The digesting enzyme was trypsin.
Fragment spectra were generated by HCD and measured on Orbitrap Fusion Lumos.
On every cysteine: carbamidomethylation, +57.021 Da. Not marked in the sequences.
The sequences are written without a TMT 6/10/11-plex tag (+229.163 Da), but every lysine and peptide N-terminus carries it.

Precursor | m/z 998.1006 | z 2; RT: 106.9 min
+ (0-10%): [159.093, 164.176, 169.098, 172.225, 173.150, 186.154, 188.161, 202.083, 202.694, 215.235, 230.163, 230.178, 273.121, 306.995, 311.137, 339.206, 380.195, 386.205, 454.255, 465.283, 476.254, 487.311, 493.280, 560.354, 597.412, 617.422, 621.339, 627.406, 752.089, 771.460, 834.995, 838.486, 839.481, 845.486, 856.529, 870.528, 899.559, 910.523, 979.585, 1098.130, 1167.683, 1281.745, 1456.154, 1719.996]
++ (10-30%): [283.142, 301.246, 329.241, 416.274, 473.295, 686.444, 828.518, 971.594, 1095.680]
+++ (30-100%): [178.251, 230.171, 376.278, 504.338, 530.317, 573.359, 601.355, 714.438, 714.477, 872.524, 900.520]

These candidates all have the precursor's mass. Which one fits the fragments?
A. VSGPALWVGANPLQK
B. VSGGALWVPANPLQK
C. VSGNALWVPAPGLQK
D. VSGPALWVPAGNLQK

Result: B, VSGGALWVPANPLQK. b and y ions matched: 10 for A, 15 for B, 7 for C and 6 for D.

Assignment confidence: very high
What each peak is: 714.438 b6; 230.171 tag ion; 900.520 b7; 601.355 b5; 714.477 y4; 504.338 y2; 872.524 a7; 573.359 a5; 376.278 y1; 530.317 b4; 329.241 b1; 301.246 a1; 686.444 a6; 283.142 PAN internal; 828.518 y5; 1095.680 y8; 416.274 b2; 473.295 b3; 159.093 W immonium; 979.585 y7-NH3; 493.280 PANPL internal; 380.195 PANP internal; 899.559 y6; 1167.683 b10; 339.206 PLQ internal; 487.311 y2-NH3; 169.098 PA internal; 273.121 SGGA internal; 621.339 PANPLQ internal; 617.422 y3; 202.083 SGG internal